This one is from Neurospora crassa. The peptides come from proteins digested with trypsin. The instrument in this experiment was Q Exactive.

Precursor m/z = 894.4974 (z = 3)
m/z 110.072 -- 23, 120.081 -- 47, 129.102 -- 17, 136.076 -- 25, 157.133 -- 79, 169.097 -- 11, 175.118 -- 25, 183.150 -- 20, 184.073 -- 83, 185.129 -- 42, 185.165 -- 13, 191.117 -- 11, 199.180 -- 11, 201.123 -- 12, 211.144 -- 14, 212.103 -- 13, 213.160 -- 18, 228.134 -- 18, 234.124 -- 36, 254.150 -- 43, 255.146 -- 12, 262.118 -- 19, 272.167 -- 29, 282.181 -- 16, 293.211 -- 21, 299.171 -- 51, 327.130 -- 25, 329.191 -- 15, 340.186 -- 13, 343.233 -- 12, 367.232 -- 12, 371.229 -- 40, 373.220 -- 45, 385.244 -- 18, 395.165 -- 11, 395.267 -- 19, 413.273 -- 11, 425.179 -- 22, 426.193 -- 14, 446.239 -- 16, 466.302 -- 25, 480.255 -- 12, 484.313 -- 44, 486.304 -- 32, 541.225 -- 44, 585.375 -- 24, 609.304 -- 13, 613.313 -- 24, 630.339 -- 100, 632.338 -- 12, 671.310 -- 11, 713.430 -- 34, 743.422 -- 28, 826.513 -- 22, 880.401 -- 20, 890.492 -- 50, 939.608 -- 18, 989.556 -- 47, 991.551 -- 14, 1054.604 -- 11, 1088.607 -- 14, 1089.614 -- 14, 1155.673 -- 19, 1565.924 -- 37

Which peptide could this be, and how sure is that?
AINFYLEQHPSLLTDLLQVLTPR
How sure: confident

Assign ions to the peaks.
175.12 y1; 373.22 y3; 486.30 y4; 585.38 y5; 713.43 y6; 826.51 y7; 939.61 y8; 1155.67 y10; 1565.92 y14; 185.13 b2; 299.17 b3; 446.24 b4; 609.30 b5; 255.15 y2-NH3; 157.13 a2; 395.17 internal-EQH; 425.18 internal-NFY; 110.07 immonium H; 120.08 immonium F; 136.08 immonium Y

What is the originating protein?
Clathrin heavy chain (NCU02510, Q7SHV2), residues 1415 to 1437.

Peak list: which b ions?
b2, b3, b4 and b5.